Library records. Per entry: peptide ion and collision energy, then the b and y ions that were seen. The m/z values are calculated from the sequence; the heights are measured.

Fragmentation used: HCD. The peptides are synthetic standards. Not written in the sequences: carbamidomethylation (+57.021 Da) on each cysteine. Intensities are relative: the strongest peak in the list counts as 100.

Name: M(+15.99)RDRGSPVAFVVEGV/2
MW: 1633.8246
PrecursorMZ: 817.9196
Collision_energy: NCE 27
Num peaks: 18
304.1438 6 b2
304.1503 6 y3
403.2187 5 y4
419.1707 18 b3
458.2269 6 b8(2+)
502.2871 3 y5
567.2797 11 b10(2+)
575.2719 6 b4
616.8138 28 b11(2+)
632.2933 3 b5
666.3481 29 b12(2+)
666.3513 29 y13(2+)
730.8694 100 b13(2+)
744.4019 4 y14(2+)
759.3801 27 b14(2+)
1216.6685 18 y12
1331.6888 4 b12
1331.6954 4 y13

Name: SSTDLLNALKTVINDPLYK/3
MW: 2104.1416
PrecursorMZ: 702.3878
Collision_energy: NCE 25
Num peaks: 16
175.0713 23 b2
391.1460 12 b4
504.2300 20 b5
520.3130 40 y4
572.8140 20 b11(2+)
595.8426 13 y10(2+)
635.3399 14 y5
735.9117 19 b14(2+)
744.9247 53 y13(2+)
749.3828 31 y6
801.4667 78 y14(2+)
858.0087 28 y15(2+)
862.4669 94 y7
915.5222 63 y16(2+)
966.0460 100 y17(2+)
1144.6208 15 b11

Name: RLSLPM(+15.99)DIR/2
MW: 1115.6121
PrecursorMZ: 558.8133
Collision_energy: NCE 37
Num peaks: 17
175.1190 12 y1
270.1924 1 b2
284.1843 1 b5(2+)
288.2030 100 y2
324.1627 1 y5(2+)
357.2245 3 b3
357.7020 1 b6(2+)
403.2299 1 y3
415.2155 1 b7(2+)
470.3085 6 b4
567.3613 1 b5
647.3181 1 y5
714.3967 1 b6
829.4236 8 b7
847.4342 1 y7
942.5077 1 b8
960.5182 1 y8

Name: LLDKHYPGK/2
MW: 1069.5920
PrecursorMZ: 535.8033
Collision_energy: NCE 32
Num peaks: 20
147.1128 16 y1
204.1343 21 y2
227.1754 23 b2
301.1870 100 y3
342.2024 11 b3
365.2057 13 y6(2+)
385.7134 1 b6(2+)
422.7192 35 y7(2+)
434.2398 1 b7(2+)
462.7505 2 b8(2+)
464.2504 36 y4
479.2613 70 y8(2+)
601.3093 27 y5
607.3562 6 b5
729.4042 19 y6
770.4196 44 b6
844.4312 73 y7
867.4723 3 b7
924.4938 7 b8
957.5153 16 y8

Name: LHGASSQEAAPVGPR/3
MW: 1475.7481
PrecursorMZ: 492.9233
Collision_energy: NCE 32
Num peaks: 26
175.1190 5 y1
251.1503 12 b2
263.1608 41 y5(2+)
272.1717 2 y2
277.1401 1 b6(2+)
298.6794 5 y6(2+)
308.1717 11 b3
329.1932 24 y3
341.1694 4 b7(2+)
379.2088 5 b4
405.6907 20 b8(2+)
428.2616 10 y4
441.2092 3 b9(2+)
466.2408 8 b5
476.7278 1 b10(2+)
525.3143 100 y5
553.2729 9 b6
574.7884 2 b12(2+)
596.3515 27 y6
667.3886 18 y7
681.3315 17 b7
682.3393 7 y14(2+)
796.4312 9 y8
810.3741 16 b8
881.4112 8 b9
952.4483 7 b10

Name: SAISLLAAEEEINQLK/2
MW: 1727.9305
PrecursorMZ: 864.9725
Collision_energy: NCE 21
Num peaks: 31
147.1128 29 y1
159.0764 2 b2
260.1969 28 y2
272.1605 10 b3
359.1925 14 b4
388.2554 22 y3
472.2766 43 b5
502.2984 71 y4
585.3607 58 b6
615.3824 23 y5
656.3978 52 b7
685.8799 3 y12(2+)
727.4349 35 b8
729.3959 7 y13(2+)
744.4250 27 y6
785.9380 8 y14(2+)
821.4565 1 y15(2+)
856.4775 55 b9
873.4677 47 y7
985.5201 17 b10
1002.5102 66 y8
1073.5474 94 y9
1114.5626 19 b11
1144.5845 100 y10
1227.6467 19 b12
1257.6685 48 y11
1341.6897 5 b13
1370.7526 7 y12
1457.7845 9 y13
1469.7482 10 b14
1582.8323 9 b15

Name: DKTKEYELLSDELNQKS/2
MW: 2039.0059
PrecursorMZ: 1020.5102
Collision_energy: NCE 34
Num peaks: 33
234.1448 100 y2
244.1292 81 b2
345.1768 100 b3
362.2034 34 y3
473.2718 32 b4
476.2463 71 y4
504.2558 37 b8(2+)
517.2617 30 y9(2+)
589.3304 30 y5
602.3144 46 b5
661.8273 17 b11(2+)
718.3730 39 y6
726.3486 16 b12(2+)
765.3777 38 b6
833.4000 25 y7
839.9122 17 b14(2+)
848.4254 14 y14(2+)
894.4203 54 b7
898.9493 9 y15(2+)
920.4319 65 y8
962.9968 14 y16(2+)
967.9889 9 b16(2+)
1007.5044 79 b8
1033.5160 51 y9
1120.5885 74 b9
1146.6001 34 y10
1207.6205 24 b10
1275.6427 22 y11
1322.6475 23 b11
1438.7061 31 y12
1451.6901 27 b12
1564.7740 19 b13
1567.7487 18 y13

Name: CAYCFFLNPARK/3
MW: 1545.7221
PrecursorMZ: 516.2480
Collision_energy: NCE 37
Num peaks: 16
147.1128 10 y1
232.0750 28 b2
236.1555 20 y4(2+)
293.1770 5 y5(2+)
303.2139 7 y2
374.2510 14 y3
395.1384 44 b3
471.3038 100 y4
555.1690 21 b4
585.3467 82 y5
698.4308 51 y6
702.2374 14 b5
845.4992 28 y7
849.3058 6 b6
992.5676 21 y8
1152.5983 5 y9